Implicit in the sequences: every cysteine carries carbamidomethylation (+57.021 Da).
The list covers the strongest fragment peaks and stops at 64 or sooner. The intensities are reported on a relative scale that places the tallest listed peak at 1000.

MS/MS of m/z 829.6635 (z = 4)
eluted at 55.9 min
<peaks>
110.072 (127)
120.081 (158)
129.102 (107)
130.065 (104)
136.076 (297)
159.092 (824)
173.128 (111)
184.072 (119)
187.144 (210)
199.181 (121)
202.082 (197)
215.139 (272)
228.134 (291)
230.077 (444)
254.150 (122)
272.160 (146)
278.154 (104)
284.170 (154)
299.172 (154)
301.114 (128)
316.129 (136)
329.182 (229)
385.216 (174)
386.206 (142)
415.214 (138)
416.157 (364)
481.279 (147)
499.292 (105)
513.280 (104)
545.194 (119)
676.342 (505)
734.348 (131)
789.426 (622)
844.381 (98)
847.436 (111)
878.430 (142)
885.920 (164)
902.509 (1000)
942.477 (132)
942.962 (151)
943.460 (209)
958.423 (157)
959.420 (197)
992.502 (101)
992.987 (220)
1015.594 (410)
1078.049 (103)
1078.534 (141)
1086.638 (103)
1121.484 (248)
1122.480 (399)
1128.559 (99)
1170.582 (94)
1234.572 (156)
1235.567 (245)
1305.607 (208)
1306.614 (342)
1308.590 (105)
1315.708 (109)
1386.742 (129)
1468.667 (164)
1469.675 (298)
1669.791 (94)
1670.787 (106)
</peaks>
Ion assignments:
284.170: y2 +HK
385.216: y3 +T
513.280: y4 +Q
676.342: y5 +Y
789.426: y6 +I
902.509: y7 +I
1015.594: y8 +I
1086.638: y9 +A
1315.708: y11 +DN
1386.742: y12 +A
230.077: b2 +ND
416.157: b3 +W
545.194: b4 +E
129.102: y1-H2O
386.206: y6-H2O²⁺
499.292: y8-H2O²⁺
1468.667: b12-H2O
202.082: a2
187.144: internal TI-CO
215.139: internal TI
299.172: internal NAI
301.114: internal ADN
316.129: internal WE
110.072: H immonium
120.081: F immonium
136.076: Y immonium
159.092: W immonium
1469.675: b12-H2O 13C
Candidates, best first:
1. NDWETTIENFHVVETLADNAIIIYQTHK picked at isotope +1 80%
2. NDWETTIEN(deam)FHVVETLADNAIIIYQTHK 10%
The extra dalton could be deamidation or an isotope peak.
From protein: Ceramide transfer protein (CERT1, Q9Y5P4); Organism: Homo sapiens; Neutral mass: 3314.625 Da (M+1 peak)

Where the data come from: Sample organism: Homo sapiens. The peptides come from proteins digested with trypsin. Fragmentation type: HCD.